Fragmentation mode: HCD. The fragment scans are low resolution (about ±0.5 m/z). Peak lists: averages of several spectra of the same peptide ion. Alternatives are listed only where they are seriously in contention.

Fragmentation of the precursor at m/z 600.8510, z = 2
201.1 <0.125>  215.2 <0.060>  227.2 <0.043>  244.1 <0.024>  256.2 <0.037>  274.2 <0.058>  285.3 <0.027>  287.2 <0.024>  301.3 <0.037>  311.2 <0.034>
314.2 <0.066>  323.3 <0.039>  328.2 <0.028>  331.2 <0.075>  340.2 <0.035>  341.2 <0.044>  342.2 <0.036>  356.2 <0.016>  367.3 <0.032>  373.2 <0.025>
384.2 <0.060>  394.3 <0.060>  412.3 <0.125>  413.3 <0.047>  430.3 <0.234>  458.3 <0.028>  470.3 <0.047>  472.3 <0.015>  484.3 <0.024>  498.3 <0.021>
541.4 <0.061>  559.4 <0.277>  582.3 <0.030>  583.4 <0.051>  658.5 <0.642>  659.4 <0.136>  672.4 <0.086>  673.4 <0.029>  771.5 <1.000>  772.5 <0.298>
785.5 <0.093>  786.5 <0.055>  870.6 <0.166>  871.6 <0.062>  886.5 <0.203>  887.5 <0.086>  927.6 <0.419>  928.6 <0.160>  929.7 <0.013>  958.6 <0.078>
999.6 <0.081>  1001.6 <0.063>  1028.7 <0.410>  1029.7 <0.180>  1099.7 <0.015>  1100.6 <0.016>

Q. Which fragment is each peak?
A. 256.2 b3-H2O, 274.2 b3, 314.2 b4-NH3, 331.2 b4, 341.2 y3-H2O, 412.3 b5-H2O or y4-H2O, 430.3 b5 or y4, 559.4 y5, 658.5 y6, 659.4 y6 isotope, 771.5 y7, 772.5 y7 isotope, 870.6 y8, 871.6 y8 isotope, 927.6 y9, 928.6 y9 isotope, 1028.7 y10, 1029.7 y10 isotope, 1099.7 y11

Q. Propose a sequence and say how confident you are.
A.
1. TATGVIVEALAR (very strong)

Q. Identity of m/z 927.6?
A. The ion y9 gives the peak at m/z 927.6; it corresponds to the last 9 residues (GVIVEALAR), charge 1+.

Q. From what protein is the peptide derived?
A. Uncharacterized oxidoreductase YdfI (ydfI, P77260), residues 157 to 168.

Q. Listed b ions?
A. b3 and b4.

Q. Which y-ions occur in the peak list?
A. y5, y6, y7, y8, y9, y10 and y11.